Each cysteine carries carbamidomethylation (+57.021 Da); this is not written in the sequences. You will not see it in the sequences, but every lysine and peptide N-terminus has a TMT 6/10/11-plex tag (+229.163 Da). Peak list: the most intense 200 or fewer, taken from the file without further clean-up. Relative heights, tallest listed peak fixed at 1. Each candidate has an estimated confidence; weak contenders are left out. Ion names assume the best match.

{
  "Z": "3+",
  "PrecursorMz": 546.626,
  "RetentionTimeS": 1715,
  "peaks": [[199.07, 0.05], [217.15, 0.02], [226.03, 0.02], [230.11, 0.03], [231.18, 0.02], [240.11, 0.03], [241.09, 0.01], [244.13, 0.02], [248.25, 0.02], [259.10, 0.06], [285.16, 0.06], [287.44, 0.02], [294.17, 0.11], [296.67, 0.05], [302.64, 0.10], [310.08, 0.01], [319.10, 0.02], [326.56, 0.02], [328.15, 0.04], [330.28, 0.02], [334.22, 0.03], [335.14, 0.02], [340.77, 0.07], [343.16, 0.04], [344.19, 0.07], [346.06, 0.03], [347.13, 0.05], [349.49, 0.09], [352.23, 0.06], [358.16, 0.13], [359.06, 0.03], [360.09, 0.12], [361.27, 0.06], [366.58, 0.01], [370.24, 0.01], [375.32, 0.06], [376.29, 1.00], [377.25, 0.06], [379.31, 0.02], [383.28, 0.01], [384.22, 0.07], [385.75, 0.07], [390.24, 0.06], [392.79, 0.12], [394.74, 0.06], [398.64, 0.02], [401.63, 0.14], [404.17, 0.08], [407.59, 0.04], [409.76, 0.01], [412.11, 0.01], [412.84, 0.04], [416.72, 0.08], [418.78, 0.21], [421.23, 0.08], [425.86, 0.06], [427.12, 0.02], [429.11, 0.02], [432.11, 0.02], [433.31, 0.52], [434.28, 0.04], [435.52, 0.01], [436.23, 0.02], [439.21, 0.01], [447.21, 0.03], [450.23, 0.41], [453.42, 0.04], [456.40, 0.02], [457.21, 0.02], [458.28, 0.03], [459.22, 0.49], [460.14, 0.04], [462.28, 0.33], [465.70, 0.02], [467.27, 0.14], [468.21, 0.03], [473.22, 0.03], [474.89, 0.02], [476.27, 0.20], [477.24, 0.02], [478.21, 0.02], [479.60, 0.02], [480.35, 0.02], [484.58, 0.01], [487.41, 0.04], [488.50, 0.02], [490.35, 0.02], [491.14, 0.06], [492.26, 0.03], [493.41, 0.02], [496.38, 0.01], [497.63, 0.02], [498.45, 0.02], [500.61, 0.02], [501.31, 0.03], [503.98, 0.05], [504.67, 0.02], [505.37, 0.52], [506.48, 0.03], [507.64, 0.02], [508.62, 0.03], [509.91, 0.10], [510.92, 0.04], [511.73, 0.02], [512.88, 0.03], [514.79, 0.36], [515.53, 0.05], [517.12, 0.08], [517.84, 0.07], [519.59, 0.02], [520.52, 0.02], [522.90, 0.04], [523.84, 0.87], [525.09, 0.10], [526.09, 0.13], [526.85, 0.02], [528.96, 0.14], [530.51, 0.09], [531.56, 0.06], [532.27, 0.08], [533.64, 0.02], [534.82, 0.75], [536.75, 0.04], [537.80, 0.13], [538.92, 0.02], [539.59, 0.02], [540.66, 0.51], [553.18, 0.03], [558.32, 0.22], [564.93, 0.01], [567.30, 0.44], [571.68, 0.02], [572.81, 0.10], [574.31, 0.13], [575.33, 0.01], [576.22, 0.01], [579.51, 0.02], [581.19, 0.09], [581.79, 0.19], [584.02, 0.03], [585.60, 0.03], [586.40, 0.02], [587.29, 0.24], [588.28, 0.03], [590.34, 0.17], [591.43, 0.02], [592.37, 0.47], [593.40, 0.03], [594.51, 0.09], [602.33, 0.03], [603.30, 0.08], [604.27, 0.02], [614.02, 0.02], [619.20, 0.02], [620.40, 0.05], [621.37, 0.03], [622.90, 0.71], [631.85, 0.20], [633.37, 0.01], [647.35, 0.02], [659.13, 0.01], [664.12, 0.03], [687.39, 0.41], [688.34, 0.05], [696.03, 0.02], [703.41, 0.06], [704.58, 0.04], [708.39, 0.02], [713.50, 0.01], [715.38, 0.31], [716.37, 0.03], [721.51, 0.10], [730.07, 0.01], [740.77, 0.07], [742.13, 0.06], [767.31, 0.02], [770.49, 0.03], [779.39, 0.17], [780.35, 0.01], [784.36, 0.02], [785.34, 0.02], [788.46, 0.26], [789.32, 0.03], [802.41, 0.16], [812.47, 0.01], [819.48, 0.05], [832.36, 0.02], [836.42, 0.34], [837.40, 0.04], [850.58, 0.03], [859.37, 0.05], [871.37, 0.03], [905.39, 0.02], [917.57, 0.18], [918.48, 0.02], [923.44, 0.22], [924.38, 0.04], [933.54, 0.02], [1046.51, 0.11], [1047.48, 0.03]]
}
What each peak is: 358.16: b1, 359.06: b1 iso1, 376.29: y1, 377.25: y1 iso1, 450.23: b6-H2O++, 459.22: b6++, 467.27: y6-H2O++, 473.22: b2, 476.27: y6++, 505.37: y2, 506.48: y2 iso1, 514.79: b7-H2O++, 523.84: b7++, 540.66: parent-H2O+++, 558.32: b8-H2O++, 567.30: b8++, 574.31: b3 or y3-H2O, 592.37: y3, 593.40: y3 iso1, 622.90: b9-H2O++, 631.85: b9++ or y9-H2O++, 687.39: b4, 688.34: b4 iso1, 721.51: y4, 788.46: b5, 789.32: b5 iso1, 917.57: b6, 918.48: b6 iso1, 1046.51: b7, 1047.48: b7 iso1
Leading candidate: QDTITEESEK [99%]
Formula: C63[13C]8H118N14[15N]2O27; Monoisotopic mass: 1636.8561 Da; Species: Homo sapiens; Neutral mass: 1636.856 Da

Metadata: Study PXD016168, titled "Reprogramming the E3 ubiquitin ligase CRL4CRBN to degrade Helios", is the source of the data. Organism: Homo sapiens. Sample conditions: run type: fraction series; strain: Jurkat; material: cells; health: T-cell acute lymphoblastic leukemia cell line; time: 4 hours; tmt channels: vehicle (DMSO) x3, ALV1 1 µM, ALV2 1 µM; fraction: 7. The enzyme used for digestion was trypsin. Acquired on Orbitrap Fusion Lumos with CID. Expect fragment mass errors of up to 0.5 m/z.